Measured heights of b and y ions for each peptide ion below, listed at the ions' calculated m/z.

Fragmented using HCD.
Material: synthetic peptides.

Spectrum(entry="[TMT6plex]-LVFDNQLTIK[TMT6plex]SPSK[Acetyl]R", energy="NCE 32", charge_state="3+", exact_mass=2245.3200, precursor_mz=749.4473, ms2=[(175.119, 0.250, "y1"), (343.254, 0.530, "b1"), (442.323, 0.260, "b2"), (487.303, 0.180, "y6^2+"), (529.309, 0.170, "y4"), (594.369, 0.140, "y8^2+"), (616.341, 0.250, "y5"), (650.911, 0.120, "y9^2+"), (704.418, 0.550, "b4"), (771.962, 1.000, "y11^2+"), (816.000, 0.440, "b10^2+"), (818.461, 0.120, "b5"), (829.475, 0.120, "y12^2+"), (859.516, 0.200, "b11^2+"), (903.010, 0.290, "y13^2+"), (946.520, 0.170, "b6"), (952.544, 0.370, "y14^2+"), (973.599, 0.160, "y6"), (1036.611, 0.180, "b14^2+"), (1187.731, 0.110, "y8")])

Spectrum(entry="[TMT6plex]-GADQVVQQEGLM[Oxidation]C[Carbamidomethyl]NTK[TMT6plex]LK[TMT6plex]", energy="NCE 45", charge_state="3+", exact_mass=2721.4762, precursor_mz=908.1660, ms2=[(287.192, 0.120, "b1"), (358.229, 0.120, "b2"), (376.276, 0.240, "y1"), (423.812, 0.040, "y3^2+"), (473.256, 1.000, "b3"), (474.336, 0.020, "y4^2+"), (489.360, 0.150, "y2"), (531.358, 0.040, "y5^2+"), (601.314, 1.000, "b4"), (611.373, 0.020, "y6^2+"), (700.383, 0.640, "b5"), (799.451, 0.300, "b6"), (846.618, 0.060, "y3"), (927.510, 0.160, "b7"), (947.665, 0.040, "y4"), (1055.568, 0.050, "b8"), (1061.708, 0.040, "y5"), (1184.611, 0.040, "b9"), (1221.739, 0.030, "y6"), (1241.632, 0.040, "b10"), (1354.716, 0.010, "b11")])

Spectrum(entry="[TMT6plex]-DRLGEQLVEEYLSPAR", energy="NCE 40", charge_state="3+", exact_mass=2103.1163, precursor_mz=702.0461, ms2=[(175.119, 0.580, "y1"), (246.156, 0.030, "y2"), (251.153, 0.130, "b2^2+"), (336.206, 0.050, "b4^2+"), (343.209, 0.260, "y3"), (345.197, 0.110, "b1"), (400.727, 0.430, "b5^2+"), (430.241, 0.400, "y4"), (464.756, 0.810, "b6^2+"), (501.298, 0.040, "b2"), (521.298, 0.520, "b7^2+"), (543.325, 0.330, "y5"), (570.832, 0.400, "b8^2+"), (635.354, 0.680, "b9^2+"), (699.875, 1.000, "b10^2+"), (706.388, 0.530, "y6"), (781.407, 0.340, "b11^2+"), (800.446, 0.180, "b5"), (835.431, 0.480, "y7"), (837.949, 0.080, "b12^2+"), (880.471, 0.110, "y15^2+"), (881.465, 0.070, "b13^2+"), (928.505, 0.240, "b6"), (964.473, 0.770, "y8"), (1041.589, 0.150, "b7"), (1063.542, 0.420, "y9"), (1140.657, 0.060, "b8"), (1176.626, 0.150, "y10"), (1269.700, 0.060, "b9"), (1304.684, 0.070, "y11"), (1398.743, 0.110, "b10"), (1433.727, 0.020, "y12"), (1490.749, 0.050, "y13"), (1561.806, 0.030, "b11"), (1603.833, 0.040, "y14")])

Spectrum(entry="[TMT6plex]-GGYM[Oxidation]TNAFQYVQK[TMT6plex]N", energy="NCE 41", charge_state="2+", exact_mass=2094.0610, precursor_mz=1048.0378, ms2=[(287.192, 0.430, "b1"), (344.213, 0.760, "b2"), (490.319, 0.680, "y2"), (507.276, 1.000, "b3"), (618.377, 0.640, "y3"), (654.312, 0.140, "b4"), (717.446, 0.320, "y4"), (755.360, 0.040, "b5"), (869.402, 0.100, "b6"), (876.435, 0.690, "y12^2+"), (880.509, 0.240, "y5"), (940.440, 0.080, "b7"), (1008.568, 0.110, "y6"), (1087.508, 0.050, "b8"), (1155.636, 0.080, "y7"), (1215.567, 0.050, "b9"), (1226.673, 0.040, "y8"), (1340.716, 0.120, "y9")])

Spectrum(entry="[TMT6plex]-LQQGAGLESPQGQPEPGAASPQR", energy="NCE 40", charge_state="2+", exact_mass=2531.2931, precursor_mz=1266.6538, ms2=[(175.119, 0.150, "y1"), (303.178, 0.010, "y2"), (343.254, 0.450, "b1"), (400.230, 0.180, "y3"), (471.313, 0.480, "b2"), (487.262, 0.120, "y4"), (558.299, 0.070, "y5"), (599.371, 0.290, "b3"), (629.337, 0.050, "y6"), (656.393, 0.260, "b4"), (686.358, 0.050, "y7"), (727.430, 0.250, "b5"), (783.411, 1.000, "y8"), (784.451, 0.490, "b6"), (897.536, 0.240, "b7"), (912.453, 0.040, "y9"), (967.472, 0.010, "y20^2+"), (1009.506, 0.530, "y10"), (1026.578, 0.370, "b8"), (1113.610, 0.250, "b9"), (1137.565, 0.040, "y11"), (1194.586, 0.160, "y12"), (1322.645, 0.030, "y13"), (1338.721, 0.060, "b11"), (1395.743, 0.050, "b12"), (1419.698, 0.330, "y14"), (1506.729, 0.240, "y15"), (1523.802, 0.090, "b13"), (1635.772, 0.070, "y16"), (1748.856, 0.020, "y17"), (1749.897, 0.030, "b15"), (1805.878, 0.080, "y18"), (1876.915, 0.030, "y19"), (1933.936, 0.070, "y20")])

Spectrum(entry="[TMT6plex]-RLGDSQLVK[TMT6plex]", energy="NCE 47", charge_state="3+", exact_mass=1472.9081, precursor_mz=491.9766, ms2=[(193.639, 0.150, "b1^2+"), (278.692, 0.070, "b3^2+"), (336.206, 0.960, "b4^2+"), (376.276, 1.000, "y1"), (379.722, 0.140, "b5^2+"), (386.271, 0.120, "b1"), (443.751, 0.300, "b6^2+"), (475.344, 0.600, "y2"), (500.293, 0.060, "b7^2+"), (556.377, 0.060, "b3"), (588.428, 0.140, "y3"), (671.404, 0.210, "b4"), (758.436, 0.100, "b5"), (803.519, 0.020, "y5"), (886.494, 0.090, "b6"), (999.578, 0.020, "b7")])